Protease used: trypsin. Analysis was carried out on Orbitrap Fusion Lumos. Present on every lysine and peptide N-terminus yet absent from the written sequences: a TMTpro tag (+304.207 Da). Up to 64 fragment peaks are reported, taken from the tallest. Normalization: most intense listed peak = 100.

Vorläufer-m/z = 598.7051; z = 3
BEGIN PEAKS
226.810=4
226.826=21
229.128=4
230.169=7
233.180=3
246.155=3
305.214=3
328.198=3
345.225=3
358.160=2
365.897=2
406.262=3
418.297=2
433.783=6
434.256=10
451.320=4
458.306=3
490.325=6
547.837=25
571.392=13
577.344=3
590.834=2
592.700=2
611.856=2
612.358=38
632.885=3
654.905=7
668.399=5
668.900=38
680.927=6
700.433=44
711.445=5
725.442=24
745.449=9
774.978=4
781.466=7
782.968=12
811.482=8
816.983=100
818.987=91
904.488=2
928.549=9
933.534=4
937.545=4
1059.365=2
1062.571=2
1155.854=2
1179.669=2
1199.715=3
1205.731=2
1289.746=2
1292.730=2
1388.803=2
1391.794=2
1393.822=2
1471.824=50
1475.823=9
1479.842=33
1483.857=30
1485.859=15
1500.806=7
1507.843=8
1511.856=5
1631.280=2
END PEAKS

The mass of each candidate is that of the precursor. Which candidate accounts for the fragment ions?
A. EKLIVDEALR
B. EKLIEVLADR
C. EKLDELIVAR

Choice C, EKLDELIVAR. How many b and y ions does each candidate match? 5 for A, 5 for B and 15 for C.

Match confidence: almost certain, 99%
Peak annotations:
ion	m/z
y2	246.16
y3	345.23
y4	458.31
y5	571.39
y6	700.43
y8	928.55
y9^2	680.93
b1	434.26
b2^2	433.78
b3^2	490.33
b4^2	547.84
b5^2	612.36
b6^2	668.90
b7^2	725.44
b8^2	774.98
y2-NH3	229.13
y3-NH3	328.20
a1	406.26
p-H2O^3	592.70
internal LDE	358.16
tag ion	305.21